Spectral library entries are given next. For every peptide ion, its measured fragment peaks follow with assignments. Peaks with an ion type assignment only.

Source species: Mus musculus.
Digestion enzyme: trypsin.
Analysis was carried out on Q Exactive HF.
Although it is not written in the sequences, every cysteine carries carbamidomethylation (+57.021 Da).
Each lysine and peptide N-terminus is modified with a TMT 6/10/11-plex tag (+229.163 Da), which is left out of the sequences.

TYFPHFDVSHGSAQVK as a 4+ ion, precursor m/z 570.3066
mass=120.081, height=53 "imm(F)"
mass=136.076, height=12 "imm(Y)"
mass=167.093, height=3 "internal-HG-28"
mass=187.108, height=3 "internal-VS"
mass=195.088, height=9 "internal-HG"
mass=197.103, height=4 "internal-SH-28"
mass=200.103, height=4 "internal-AQ"
mass=207.088, height=3 "internal-SH-18"
mass=207.124, height=8 "internal-PH-28"
mass=225.098, height=6 "internal-SH"
mass=230.170, height=61 "intact tag"
mass=235.119, height=14 "internal-PH"
mass=263.103, height=4 "internal-FD"
mass=282.120, height=4 "internal-SHG"
mass=285.134, height=4 "internal-HF"
mass=303.223, height=4 "a1"
mass=331.218, height=19 "b1"
mass=376.276, height=75 "y1"
mass=400.162, height=4 "internal-HFD"
mass=438.234, height=25 "b5^2"
mass=466.287, height=11 "a2"
mass=475.344, height=39 "y2"
mass=476.271, height=6 "b2-18"
mass=487.577, height=3 "b10^3"
mass=494.281, height=65 "b2"
mass=497.214, height=6 "internal-PHFD"
mass=506.584, height=4 "b11^3"
mass=511.769, height=5 "b6^2"
mass=586.376, height=14 "y3-17"
mass=603.403, height=12 "y3"
mass=613.355, height=22 "a3"
mass=618.816, height=6 "b8^2"
mass=641.350, height=100 "b3"
mass=653.327, height=18 "b9-18^2"
mass=662.333, height=10 "b9^2"
mass=674.440, height=9 "y4"
mass=738.403, height=6 "b4"
mass=761.473, height=7 "y5"
mass=801.463, height=3 "y6-17"
mass=818.494, height=11 "y6"
mass=875.461, height=5 "b5"
mass=1137.553, height=4 "b7"
Match probability: 99%

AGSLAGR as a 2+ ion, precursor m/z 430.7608
mass=157.109, height=4 "y1-18"
mass=158.093, height=27 "y1-17"
mass=173.129, height=3 "internal-SL-28"
mass=175.119, height=100 "y1"
mass=201.124, height=2 "internal-SL"
mass=230.171, height=69 "intact tag"
mass=242.150, height=6 "internal-LAG"
mass=243.146, height=3 "y5-18^2"
mass=273.212, height=11 "a1"
mass=286.151, height=20 "y3-17"
mass=301.207, height=12 "b1"
mass=303.178, height=9 "y3"
mass=329.182, height=3 "internal-GSLA"
mass=330.234, height=1 "a2"
mass=358.229, height=18 "b2"
mass=399.236, height=3 "y4-17"
mass=416.262, height=3 "y4"
mass=417.266, height=27 "a3"
mass=427.251, height=15 "b3-18"
mass=445.261, height=97 "b3"
mass=503.295, height=4 "y5"
mass=530.351, height=33 "a4"
mass=540.334, height=6 "b4-18"
mass=543.289, height=2 "y6-17"
mass=558.346, height=30 "b4"
mass=560.316, height=10 "y6"
mass=658.409, height=4 "a6"
mass=686.405, height=7 "b6"
Match probability: 90%

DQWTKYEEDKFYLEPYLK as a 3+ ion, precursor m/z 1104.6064
mass=120.081, height=6 "imm(F)"
mass=136.076, height=9 "imm(Y)"
mass=230.171, height=100 "intact tag"
mass=317.203, height=3 "a1"
mass=345.198, height=19 "b1"
mass=359.249, height=2 "y1-17"
mass=376.276, height=41 "y1"
mass=445.261, height=5 "a2"
mass=473.256, height=11 "b2"
mass=489.360, height=15 "y2"
mass=631.340, height=4 "a3"
mass=652.424, height=5 "y3"
mass=659.335, height=5 "b3"
mass=705.378, height=4 "b7^2"
mass=749.477, height=45 "y4"
mass=760.384, height=3 "b4"
mass=827.414, height=5 "b9^2"
mass=827.916, height=5 "b9^2 13C"
mass=830.001, height=4 "y9^2"
mass=860.508, height=4 "y5-18"
mass=878.521, height=5 "y5"
mass=991.604, height=4 "y6"
mass=1006.043, height=3 "b10^2"
mass=1006.542, height=4 "b10^2 13C"
mass=1117.640, height=3 "b5"
mass=1154.667, height=2 "y7"
mass=1161.107, height=1 "b12^2"
mass=1217.653, height=2 "b13^2"
mass=1653.820, height=5 "b9"
mass=1654.824, height=9 "b9 13C"
Match probability: 99%

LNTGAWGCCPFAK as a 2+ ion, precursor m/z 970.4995
mass=120.081, height=4 "imm(F)"
mass=133.043, height=4 "imm(C(cam))"
mass=159.092, height=6 "imm(W)"
mass=216.098, height=2 "internal-NT"
mass=217.134, height=3 "internal-PF-28"
mass=230.170, height=100 "intact tag"
mass=245.128, height=2 "internal-PF"
mass=315.259, height=15 "a1"
mass=316.166, height=1 "internal-PFA"
mass=321.068, height=2 "internal-CC"
mass=343.254, height=15 "b1"
mass=344.156, height=2 "internal-NTGA"
mass=376.276, height=26 "y1"
mass=378.090, height=2 "internal-GCC"
mass=404.138, height=1 "internal-WGC"
mass=405.159, height=2 "internal-CPF"
mass=429.302, height=4 "a2"
mass=447.313, height=14 "y2"
mass=457.297, height=17 "b2"
mass=530.350, height=7 "a3"
mass=558.345, height=5 "b3"
mass=594.381, height=3 "y3"
mass=597.355, height=2 "b4-18"
mass=615.366, height=16 "b4"
mass=658.409, height=12 "a5"
mass=686.403, height=20 "b5"
mass=691.434, height=18 "y4"
mass=844.488, height=5 "a6"
mass=851.465, height=4 "y5"
mass=872.482, height=5 "b6"
mass=929.503, height=4 "b7"
mass=1011.496, height=2 "y6"
mass=1061.540, height=2 "a8"
mass=1068.516, height=6 "y7"
mass=1089.535, height=3 "b8"
mass=1254.593, height=2 "y8"
Match probability: 99%